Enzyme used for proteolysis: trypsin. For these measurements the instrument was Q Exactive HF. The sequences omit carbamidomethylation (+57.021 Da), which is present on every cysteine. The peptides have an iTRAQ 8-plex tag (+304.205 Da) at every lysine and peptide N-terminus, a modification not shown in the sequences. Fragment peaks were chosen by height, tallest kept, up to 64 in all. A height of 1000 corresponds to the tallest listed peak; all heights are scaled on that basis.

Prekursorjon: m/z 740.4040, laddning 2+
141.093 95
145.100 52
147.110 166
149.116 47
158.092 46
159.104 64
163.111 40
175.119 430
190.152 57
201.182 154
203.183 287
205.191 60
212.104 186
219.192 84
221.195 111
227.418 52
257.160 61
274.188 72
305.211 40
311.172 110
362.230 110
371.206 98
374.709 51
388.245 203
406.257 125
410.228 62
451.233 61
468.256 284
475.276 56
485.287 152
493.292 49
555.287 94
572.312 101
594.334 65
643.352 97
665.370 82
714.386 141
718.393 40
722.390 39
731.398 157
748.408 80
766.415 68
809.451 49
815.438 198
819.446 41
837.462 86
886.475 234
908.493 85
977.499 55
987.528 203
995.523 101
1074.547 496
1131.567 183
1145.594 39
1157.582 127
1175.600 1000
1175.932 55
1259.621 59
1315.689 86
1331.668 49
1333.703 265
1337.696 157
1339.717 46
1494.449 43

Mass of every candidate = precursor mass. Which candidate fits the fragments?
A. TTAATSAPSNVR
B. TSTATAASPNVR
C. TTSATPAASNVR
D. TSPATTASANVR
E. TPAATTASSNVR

Which one? B, TSTATAASPNVR. Matched b and y ion counts: 8 for A, 18 for B, 10 for C, 8 for D and 5 for E.

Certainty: almost certain
Annotation:
158.092  y1-NH3
175.119  y1
212.104  int PN
257.160  y2-NH3
274.188  y2
305.211  tag ion
311.172  int PNV
371.206  y3-NH3
406.257  b1
468.256  y4-NH3
475.276  b2-H2O
485.287  y4
493.292  b2
555.287  y5-NH3
572.312  y5
594.334  b3
643.352  y6
665.370  b4
714.386  y7
731.398  p-H2O(2+)
748.408  b5-H2O
766.415  b5
815.438  y8
819.446  b6-H2O
837.462  b6
886.475  y9
908.493  b7
987.528  y10
995.523  b8
1074.547  y11